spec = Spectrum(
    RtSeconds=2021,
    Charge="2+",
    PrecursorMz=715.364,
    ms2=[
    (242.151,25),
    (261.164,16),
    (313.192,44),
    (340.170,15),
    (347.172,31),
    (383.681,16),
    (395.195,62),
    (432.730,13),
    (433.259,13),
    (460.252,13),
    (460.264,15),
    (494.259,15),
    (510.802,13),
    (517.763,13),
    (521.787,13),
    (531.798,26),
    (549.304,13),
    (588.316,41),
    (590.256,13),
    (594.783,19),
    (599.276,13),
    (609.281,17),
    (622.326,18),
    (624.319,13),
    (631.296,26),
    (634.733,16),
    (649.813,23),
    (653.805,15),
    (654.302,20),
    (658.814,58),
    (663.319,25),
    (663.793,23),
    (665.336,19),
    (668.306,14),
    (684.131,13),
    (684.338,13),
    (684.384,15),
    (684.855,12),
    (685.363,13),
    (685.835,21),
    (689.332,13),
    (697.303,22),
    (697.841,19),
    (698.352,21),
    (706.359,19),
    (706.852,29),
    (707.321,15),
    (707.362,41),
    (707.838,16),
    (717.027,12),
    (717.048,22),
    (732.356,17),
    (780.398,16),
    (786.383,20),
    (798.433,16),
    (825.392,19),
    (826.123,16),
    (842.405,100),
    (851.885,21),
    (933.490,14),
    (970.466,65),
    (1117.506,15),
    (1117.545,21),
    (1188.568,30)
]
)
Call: LQAFQGYQVTM[Oxidation]K [0.99]
Protein's organism: Bos taurus
Precursor neutral mass: 1428.713 Da
Order not fixed by the main ion series: G6-Y7, T10-K12
Peak identities: b2+ = 242.151, b3+ = 313.192, int. QAF = 347.172, y3+ = 395.195, b4+ = 460.252, y4+ = 494.259, b5+ = 588.316, y10++ = 594.783, y5+ = 622.326, y11-H2O++ = 649.813, y11++ = 658.814, prec-H2O++ = 706.359, prec-NH3++ = 706.852, y7-NH3+ = 825.392, y7+ = 842.405, y8+ = 970.466, y9+ = 1117.545, y10+ = 1188.568

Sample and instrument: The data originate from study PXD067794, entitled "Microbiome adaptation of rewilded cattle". The material is from Bos taurus. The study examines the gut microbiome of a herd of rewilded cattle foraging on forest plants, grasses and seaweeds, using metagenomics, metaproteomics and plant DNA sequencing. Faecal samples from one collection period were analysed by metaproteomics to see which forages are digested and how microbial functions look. Cleaved with trypsin. Instrument used: timsTOF Pro.